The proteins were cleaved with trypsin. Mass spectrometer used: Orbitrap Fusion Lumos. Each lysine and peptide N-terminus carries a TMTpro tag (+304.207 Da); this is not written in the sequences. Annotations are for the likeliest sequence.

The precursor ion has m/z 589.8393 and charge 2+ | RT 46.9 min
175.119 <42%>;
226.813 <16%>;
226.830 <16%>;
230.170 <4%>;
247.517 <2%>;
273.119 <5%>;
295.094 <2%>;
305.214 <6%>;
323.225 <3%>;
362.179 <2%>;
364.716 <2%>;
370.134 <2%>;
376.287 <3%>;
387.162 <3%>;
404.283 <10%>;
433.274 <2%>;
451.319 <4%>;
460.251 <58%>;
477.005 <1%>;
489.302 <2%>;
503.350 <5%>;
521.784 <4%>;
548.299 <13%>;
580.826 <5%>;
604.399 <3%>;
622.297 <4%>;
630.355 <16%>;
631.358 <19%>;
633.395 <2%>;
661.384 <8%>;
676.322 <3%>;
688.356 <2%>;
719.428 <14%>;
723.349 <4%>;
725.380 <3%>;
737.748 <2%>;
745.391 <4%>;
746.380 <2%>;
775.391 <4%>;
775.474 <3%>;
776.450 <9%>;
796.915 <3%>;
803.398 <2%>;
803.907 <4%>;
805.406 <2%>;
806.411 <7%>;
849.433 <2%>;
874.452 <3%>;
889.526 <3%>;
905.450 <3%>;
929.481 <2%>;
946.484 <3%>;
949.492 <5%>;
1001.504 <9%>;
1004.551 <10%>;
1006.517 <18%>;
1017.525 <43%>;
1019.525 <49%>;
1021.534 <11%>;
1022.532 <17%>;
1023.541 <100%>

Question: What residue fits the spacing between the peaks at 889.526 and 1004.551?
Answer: Difference 115.025, in line with aspartate (D) (residue mass 115.027).

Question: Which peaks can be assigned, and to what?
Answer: 175.119 y1+ +R; 460.251 y4+ +GID; 676.322 y6+ +TD; 775.391 y7+ +V; 404.283 b1+ +V; 503.350 b2+ +V; 604.399 b3+ +T; 719.428 b4+ +D; 776.450 b5+ +G; 889.526 b6+ +I; 1004.551 b7+ +D; 273.119 y2-NH3+; 376.287 a1+; 580.826 parent-H2O++; 305.214 cleaved tag

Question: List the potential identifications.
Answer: VVTDGIDR
Posterior probability: 0.99
Other contenders: none

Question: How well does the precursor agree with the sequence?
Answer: The m/z calculates to 589.8386, so the error is +1.1 ppm.

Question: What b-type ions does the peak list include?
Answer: b1, b2, b3, b4, b5, b6 and b7.

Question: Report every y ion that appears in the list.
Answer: y1, y4, y6 and y7.